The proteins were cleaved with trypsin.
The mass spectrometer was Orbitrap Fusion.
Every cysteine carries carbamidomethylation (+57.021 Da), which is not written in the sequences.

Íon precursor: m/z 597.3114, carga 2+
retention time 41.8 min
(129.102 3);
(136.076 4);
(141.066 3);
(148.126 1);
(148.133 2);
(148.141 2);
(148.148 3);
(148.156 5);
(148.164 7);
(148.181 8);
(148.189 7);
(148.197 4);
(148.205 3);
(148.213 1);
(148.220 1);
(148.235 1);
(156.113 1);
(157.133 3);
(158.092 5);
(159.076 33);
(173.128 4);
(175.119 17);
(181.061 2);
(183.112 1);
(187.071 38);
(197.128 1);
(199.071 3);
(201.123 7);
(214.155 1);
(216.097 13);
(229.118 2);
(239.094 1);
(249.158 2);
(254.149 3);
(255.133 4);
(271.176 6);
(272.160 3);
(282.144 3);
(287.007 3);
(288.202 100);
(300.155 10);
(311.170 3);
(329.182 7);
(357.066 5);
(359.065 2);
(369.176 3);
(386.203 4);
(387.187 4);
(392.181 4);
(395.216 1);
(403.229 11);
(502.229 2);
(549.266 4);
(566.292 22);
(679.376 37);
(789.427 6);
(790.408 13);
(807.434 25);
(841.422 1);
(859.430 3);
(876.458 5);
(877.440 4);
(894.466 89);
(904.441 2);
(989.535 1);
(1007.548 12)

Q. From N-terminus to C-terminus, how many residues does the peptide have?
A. The peptide has 10 residues.

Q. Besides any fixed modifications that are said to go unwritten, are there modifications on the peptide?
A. No, there is none to report.

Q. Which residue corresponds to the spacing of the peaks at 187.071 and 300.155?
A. Peak-to-peak difference 113.084; matches leucine or isoleucine (L/I), residue mass 113.084.

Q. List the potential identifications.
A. DALSQLYDLR
Estimated confidence: 99%

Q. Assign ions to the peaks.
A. imm Y 136.076, y1-NH3 158.092, a2 159.076, internal LS-CO 173.128, y1 175.119, internal LS-H2O 183.112, b2 187.071, internal LS 201.123, internal SQ 216.097, internal DL 229.118, y2-NH3 271.176, a3 272.160, b3-H2O 282.144, y2 288.202, b3 300.155, internal LSQ-H2O 311.170, internal LSQ 329.182, b4-H2O 369.176, y3-NH3 386.203, b4 387.187, internal LYD 392.181, y6-H2O^2 395.216, y3 403.229, y4-NH3 549.266, y4 566.292, y5 679.376, y6-H2O 789.427, y6-NH3 790.408, y6 807.434, y7-H2O 876.458, y7-NH3 877.440, y7 894.466, y8-H2O 989.535, y8 1007.548

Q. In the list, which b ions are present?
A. b2, b3 and b4.